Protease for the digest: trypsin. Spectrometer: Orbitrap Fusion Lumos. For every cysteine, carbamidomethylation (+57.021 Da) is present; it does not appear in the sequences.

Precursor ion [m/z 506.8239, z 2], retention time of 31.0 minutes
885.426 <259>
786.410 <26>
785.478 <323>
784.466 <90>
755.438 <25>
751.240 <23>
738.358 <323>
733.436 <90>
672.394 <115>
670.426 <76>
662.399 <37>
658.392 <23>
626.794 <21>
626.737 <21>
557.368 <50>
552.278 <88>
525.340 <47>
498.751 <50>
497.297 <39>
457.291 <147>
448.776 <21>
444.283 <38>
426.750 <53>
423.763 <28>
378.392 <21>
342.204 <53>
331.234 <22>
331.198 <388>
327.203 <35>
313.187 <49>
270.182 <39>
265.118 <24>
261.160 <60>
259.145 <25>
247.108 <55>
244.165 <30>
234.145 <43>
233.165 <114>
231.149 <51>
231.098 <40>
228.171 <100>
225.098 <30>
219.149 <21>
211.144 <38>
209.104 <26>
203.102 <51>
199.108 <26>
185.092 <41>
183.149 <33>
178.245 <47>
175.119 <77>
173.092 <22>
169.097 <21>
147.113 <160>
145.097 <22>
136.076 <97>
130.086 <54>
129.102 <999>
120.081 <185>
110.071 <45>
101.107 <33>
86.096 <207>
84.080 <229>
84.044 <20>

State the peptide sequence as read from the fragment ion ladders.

Precursor (2+) at m/z 506.8239: neutral mass 1011.633 Da.

Here is the y series, read from the C-terminus and starting from water plus a proton (19.018):
y1 147.113: +128.095 = K
y2 234.145: +87.032 = S
y3 331.198: +97.053 = P
y4 444.283: +113.085 = L/I
y5 557.368: +113.085 = L/I
y6 672.394: +115.026 = D
y7 785.478: +113.084 = L/I
Step from the last y ion to MH+: 227.16 = a gap that may be K + V (this step gives no order)

From these steps alone: <gap 227.16>LDLLPSK. Each L may be isoleucine.

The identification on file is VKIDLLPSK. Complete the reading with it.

Gap 227.16 -> VK (227.163)
Calculated mass 1011.633 Da; observed 1011.633 Da.

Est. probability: 99%
What each peak is:
84.080 imm. K-17
86.096 imm. L/I
101.107 imm. K
129.102 y_1-18
130.086 y_1-17
147.113 y_1
211.144 b_2-17
228.171 b_2
234.145 y_2
270.182 y_5-18^2
313.187 y_3-18
331.198 y_3
342.204 int IDL
444.283 y_4
448.776 y_8-17^2
457.291 y_8^2
557.368 y_5
672.394 y_6
785.478 y_7